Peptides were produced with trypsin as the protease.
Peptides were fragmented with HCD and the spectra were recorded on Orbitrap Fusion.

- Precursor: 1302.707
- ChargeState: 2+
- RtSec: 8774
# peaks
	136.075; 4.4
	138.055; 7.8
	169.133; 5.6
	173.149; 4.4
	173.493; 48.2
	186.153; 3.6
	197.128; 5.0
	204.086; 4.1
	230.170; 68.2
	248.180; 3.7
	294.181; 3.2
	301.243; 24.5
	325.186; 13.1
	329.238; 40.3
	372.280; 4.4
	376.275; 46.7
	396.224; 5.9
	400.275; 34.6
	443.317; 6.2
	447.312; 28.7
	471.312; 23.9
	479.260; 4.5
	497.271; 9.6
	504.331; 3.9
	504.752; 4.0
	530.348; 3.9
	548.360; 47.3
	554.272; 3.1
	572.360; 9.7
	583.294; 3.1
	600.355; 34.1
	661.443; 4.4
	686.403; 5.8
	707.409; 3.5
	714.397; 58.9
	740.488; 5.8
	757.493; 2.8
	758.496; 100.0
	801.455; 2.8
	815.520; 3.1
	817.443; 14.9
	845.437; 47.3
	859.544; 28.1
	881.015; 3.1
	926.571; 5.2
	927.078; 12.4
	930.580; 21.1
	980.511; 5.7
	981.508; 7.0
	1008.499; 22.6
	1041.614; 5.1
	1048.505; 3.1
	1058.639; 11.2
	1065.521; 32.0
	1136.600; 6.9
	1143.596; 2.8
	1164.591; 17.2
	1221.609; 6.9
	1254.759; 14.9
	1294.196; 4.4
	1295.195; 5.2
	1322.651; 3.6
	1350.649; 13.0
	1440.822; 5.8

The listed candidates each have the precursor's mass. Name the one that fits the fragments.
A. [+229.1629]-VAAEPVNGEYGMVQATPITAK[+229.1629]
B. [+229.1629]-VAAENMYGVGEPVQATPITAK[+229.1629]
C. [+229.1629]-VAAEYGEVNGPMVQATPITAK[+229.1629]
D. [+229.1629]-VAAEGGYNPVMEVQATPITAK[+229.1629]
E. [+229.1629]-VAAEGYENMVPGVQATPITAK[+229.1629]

[+229.1629]-VAAENMYGVGEPVQATPITAK[+229.1629], choice B. Per candidate, the matched b and y ions number 12 for A, 21 for B, 12 for C, 13 for D and 12 for E.

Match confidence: 0.99
Identified fragments:
y5 758.496
intact tag 230.170
b5 714.397
b6 845.437
y3 548.360
y1 376.275
b1 329.238
b2 400.275
b4 600.355
b8 1065.521
y2 447.312
y6 859.544
a1 301.243
b3 471.312
b7 1008.499
y7 930.580
b9 1164.591
a6 817.443
y10 1254.759
int PVQ 325.186
b11 1350.649
y8 1058.639
a4 572.360
int PVQAT 497.271
a7 M+1 981.508
a9 1136.600
b10 1221.609
a3 443.317
int PVQA 396.224
a5 686.403
y5-H2O 740.488
y12 1440.822
a7 980.511
int PV-CO 169.133
y8-NH3 1041.614
int PV 197.128
y4 661.443
a2 372.280
parent-NH3++ 1294.196
Imm-Y 136.075
y3-H2O 530.348
a11 1322.651